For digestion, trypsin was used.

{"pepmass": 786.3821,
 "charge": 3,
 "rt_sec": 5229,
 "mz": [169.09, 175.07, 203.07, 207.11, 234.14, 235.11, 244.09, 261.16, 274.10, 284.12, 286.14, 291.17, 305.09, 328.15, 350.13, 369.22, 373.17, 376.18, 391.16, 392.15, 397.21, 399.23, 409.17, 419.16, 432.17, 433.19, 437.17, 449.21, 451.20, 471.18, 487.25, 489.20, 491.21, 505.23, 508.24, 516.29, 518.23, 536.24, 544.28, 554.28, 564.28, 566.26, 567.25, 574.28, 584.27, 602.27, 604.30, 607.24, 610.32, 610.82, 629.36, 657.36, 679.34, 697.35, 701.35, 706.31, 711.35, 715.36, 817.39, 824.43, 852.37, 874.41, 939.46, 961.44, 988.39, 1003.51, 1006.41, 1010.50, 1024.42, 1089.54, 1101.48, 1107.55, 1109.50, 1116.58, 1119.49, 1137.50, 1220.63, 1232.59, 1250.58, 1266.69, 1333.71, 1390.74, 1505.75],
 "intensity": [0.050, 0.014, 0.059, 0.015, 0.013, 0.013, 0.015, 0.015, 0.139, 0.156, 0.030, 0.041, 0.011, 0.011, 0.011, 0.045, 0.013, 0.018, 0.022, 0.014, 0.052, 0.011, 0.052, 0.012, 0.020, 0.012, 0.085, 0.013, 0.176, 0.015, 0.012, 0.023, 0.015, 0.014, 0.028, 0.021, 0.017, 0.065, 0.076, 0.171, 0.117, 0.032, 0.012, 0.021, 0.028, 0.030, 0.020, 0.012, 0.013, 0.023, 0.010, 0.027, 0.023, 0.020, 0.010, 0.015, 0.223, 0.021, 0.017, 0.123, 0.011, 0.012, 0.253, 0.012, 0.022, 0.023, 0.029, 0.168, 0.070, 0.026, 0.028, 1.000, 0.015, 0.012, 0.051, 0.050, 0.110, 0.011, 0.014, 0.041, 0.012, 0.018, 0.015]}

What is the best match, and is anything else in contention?
1. SDAYVSTQDGLLPADIFIC[Carbamidomethyl]GSK (0.99)

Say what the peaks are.
234.14 y2
291.17 y3
451.20 y4
564.28 y5
711.35 y6
824.43 y7
939.46 y8
1010.50 y9
1107.55 y10
554.28 y10++
1220.63 y11
610.82 y11++
1333.71 y12
1390.74 y13
1505.75 y14
203.07 b2
274.10 b3
437.17 b4
536.24 b5
852.37 b8
1024.42 b10
1137.50 b11
1250.58 b12
1089.54 y10-H2O
419.16 b4-H2O
518.23 b5-H2O
1006.41 b10-H2O
1119.49 b11-H2O
1232.59 b12-H2O
175.07 a2
409.17 a4
508.24 a5
207.11 internal-AY-CO
235.11 internal-AY
244.09 internal-QD
261.16 internal-IF
284.12 internal-PAD
286.14 internal-DGL
305.09 internal-C[Carbamidomethyl]GS
350.13 internal-DAY
376.18 internal-DIF
397.21 internal-LPAD
399.23 internal-DGLL
449.21 internal-DAYV
544.28 internal-PADIF
657.36 internal-PADIFI

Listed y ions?
y2, y3, y4, y5, y6, y7, y8, y9, y10, y11, y12, y13 and y14.